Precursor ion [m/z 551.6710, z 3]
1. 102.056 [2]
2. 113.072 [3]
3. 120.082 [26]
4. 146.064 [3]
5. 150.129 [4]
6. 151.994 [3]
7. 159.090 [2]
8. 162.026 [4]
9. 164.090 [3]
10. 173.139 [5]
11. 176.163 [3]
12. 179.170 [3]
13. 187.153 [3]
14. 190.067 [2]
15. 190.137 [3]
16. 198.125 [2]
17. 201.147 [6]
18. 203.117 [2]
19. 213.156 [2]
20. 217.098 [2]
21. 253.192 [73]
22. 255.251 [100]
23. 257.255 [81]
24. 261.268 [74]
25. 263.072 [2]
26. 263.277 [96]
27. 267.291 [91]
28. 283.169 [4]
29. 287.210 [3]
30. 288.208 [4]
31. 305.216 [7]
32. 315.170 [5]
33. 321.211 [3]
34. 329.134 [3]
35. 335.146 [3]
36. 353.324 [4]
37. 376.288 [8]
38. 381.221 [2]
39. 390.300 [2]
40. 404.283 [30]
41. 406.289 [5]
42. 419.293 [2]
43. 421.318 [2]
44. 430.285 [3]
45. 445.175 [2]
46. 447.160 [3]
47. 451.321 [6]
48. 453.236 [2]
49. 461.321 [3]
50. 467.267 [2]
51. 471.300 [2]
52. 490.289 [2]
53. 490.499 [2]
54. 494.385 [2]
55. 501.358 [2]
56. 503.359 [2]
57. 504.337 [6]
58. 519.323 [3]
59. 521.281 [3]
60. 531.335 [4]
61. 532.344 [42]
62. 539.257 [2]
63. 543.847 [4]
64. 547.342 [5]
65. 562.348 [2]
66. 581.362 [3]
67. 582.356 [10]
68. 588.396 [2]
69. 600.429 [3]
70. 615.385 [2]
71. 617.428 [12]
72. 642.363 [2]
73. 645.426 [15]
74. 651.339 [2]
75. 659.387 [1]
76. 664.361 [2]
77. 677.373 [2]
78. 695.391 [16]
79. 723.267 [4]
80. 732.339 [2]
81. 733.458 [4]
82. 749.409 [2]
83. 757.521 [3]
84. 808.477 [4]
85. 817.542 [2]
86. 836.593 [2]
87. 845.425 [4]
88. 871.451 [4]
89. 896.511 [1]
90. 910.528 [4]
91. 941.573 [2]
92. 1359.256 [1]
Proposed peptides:
- (+304.21)-VQILSLDEK(+304.21)	confident
Calculated monoisotopic mass: 1652.0006 Da
Mass error: -5.7 ppm
Explained intensity: 16%
Backbone bonds with an ion: 6 of 8
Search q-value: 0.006
Measured neutral mass: 1651.991 Da
Order not fixed by the main ion series: L4-S5, D7-E8
Marked peaks: 451.321: y(1) | 695.391: y(3) | 808.477: y(4) | 404.283: b(1) | 532.344: b(2) | 645.426: b(3) | 562.348: y(2)-H2O | 677.373: y(3)-H2O | 376.288: a(1) | 617.428: a(3) | 102.056: imm(E) | 305.216: whole tag

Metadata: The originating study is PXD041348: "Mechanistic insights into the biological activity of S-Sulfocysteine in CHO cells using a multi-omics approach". This one is from Cricetulus griseus. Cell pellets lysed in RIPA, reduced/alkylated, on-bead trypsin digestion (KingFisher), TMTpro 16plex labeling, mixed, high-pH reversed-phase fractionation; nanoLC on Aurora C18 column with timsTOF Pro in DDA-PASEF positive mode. Sample conditions: run type: fraction series; strain: CHO-K1 GS; material: cells; extract: tryptic peptides, high pH reversed-phase fraction; fraction: fraction 3. The enzyme used for digestion was trypsin. Measured on timsTOF Pro.